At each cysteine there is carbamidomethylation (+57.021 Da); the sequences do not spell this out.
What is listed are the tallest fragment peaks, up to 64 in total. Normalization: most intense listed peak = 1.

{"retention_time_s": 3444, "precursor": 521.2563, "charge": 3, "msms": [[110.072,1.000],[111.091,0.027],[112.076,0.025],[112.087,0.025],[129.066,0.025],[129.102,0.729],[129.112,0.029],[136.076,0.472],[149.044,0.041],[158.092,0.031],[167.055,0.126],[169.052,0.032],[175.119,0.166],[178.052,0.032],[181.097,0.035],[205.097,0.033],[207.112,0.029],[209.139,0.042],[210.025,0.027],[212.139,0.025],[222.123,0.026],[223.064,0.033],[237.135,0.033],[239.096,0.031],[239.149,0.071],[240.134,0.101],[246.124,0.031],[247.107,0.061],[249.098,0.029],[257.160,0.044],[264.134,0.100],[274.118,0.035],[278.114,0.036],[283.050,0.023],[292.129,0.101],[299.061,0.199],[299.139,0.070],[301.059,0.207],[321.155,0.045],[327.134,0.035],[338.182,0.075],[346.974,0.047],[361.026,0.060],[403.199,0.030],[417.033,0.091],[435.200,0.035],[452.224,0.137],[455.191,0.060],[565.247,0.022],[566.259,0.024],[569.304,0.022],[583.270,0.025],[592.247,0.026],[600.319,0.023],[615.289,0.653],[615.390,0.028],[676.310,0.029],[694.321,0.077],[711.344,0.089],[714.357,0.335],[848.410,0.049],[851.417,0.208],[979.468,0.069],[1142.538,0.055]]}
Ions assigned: 175.119 = y1 +R, 338.182 = y2 +Y, 452.224 = y3 +N, 615.289 = y4 +Y, 714.357 = y5 +V, 851.417 = y6 +H, 979.468 = y7 +Q, 1142.538 = y8 +Y, 257.160 = b2 +KQ, 711.344 = b5 +YYQ, 848.410 = b6 +H, 694.321 = b10++, 158.092 = y1-NH3, 321.155 = y2-NH3, 435.200 = y3-NH3, 239.149 = b2-H2O, 240.134 = b2-NH3, 403.199 = b3-NH3, 566.259 = b4-NH3, 209.139 = HV-CO internal, 237.135 = HV internal, 264.134 = QY-CO internal, 278.114 = YN internal, 292.129 = QY internal, 299.139 = YY-CO internal, 327.134 = YY internal, 455.191 = QYY internal, 592.247 = YYQH internal, 110.072 = imm H, 112.087 = imm R-NH3, 129.112 = imm R, 136.076 = imm Y
Match: KQYYQHVYNYR 99%
Mods: none
Precursor error: -0.2 ppm
Species: Leishmania tarentolae
Order not shown by the fragments: K1-Q2

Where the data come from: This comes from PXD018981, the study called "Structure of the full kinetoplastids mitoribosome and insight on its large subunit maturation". Species listed for the study: Leishmania tarentolae and Trypanosoma cruzi cruzi. Proteins were cut into peptides with trypsin. Spectra were recorded on Q Exactive using HCD fragmentation.